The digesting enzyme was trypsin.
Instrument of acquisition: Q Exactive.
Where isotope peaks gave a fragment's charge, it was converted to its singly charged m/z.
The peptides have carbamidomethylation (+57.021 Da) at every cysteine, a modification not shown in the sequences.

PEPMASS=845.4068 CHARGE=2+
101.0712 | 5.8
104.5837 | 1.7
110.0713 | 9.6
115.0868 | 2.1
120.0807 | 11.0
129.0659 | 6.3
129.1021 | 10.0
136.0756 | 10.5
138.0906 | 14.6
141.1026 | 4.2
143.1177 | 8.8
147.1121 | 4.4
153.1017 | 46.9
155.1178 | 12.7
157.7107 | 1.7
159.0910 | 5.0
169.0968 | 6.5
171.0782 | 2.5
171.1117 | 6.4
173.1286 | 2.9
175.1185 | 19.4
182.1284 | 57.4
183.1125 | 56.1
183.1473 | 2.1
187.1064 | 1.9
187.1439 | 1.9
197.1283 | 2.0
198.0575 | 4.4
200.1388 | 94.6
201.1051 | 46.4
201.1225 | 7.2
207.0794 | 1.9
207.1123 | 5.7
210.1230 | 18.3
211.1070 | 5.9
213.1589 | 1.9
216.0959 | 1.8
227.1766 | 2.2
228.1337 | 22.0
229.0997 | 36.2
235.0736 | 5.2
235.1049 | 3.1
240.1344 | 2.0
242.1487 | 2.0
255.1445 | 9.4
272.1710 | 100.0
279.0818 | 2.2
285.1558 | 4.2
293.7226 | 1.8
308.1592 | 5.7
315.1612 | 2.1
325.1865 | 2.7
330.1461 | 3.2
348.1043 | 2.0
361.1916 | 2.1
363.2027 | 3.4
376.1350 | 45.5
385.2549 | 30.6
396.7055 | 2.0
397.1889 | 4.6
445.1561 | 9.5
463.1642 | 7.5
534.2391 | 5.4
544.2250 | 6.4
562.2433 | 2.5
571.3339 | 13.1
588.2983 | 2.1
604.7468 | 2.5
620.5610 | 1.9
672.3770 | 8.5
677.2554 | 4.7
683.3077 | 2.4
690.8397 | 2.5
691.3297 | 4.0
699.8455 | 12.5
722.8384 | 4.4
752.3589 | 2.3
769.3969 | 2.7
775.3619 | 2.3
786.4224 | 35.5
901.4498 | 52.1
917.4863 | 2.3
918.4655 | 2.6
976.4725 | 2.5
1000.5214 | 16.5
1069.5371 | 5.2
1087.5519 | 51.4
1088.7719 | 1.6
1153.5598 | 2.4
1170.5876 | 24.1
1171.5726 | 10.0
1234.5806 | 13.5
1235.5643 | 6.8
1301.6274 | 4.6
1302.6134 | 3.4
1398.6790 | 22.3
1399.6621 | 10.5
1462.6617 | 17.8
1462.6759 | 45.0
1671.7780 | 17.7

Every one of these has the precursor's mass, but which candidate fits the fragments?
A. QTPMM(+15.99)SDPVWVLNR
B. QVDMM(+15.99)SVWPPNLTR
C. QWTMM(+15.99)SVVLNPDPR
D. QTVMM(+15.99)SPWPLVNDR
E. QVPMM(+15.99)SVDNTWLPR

The answer is QVPMM(+15.99)SVDNTWLPR, option E. b and y ion matches: 1 for A, 3 for B, 2 for C, 1 for D and 13 for E.

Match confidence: almost certain
Fragment assignments:
- a1, 101.0712
- imm. W, 159.0910
- int SV-H2O, 169.0968
- y1, 175.1185
- int SV, 187.1064
- int VP, 197.1283
- a2, 200.1388
- int PM-CO, 201.1051
- int M(+15.99)S-CO, 207.0794
- b2-H2O, 210.1230
- b2-NH3, 211.1070
- int NT, 216.0959
- b2, 228.1337
- int PM, 229.0997
- int M(+15.99)S, 235.0736
- y2-NH3, 255.1445
- y2, 272.1710
- int MM(+15.99), 279.0818
- b3-NH3, 308.1592
- b3, 325.1865
- int PMM(+15.99), 376.1350
- y3, 385.2549
- int PMM(+15.99)S, 463.1642
- y4, 571.3339
- y5, 672.3770
- y12-H2O++, 722.8384
- y6-NH3, 769.3969
- y6, 786.4224
- y7, 901.4498
- y8, 1000.5214
- y9-H2O, 1069.5371
- y9, 1087.5519
- y10-CH4SO, 1170.5876
- y10, 1234.5806
- y11-CH4SO, 1301.6274
- y12-CH4SO, 1398.6790
- y12, 1462.6759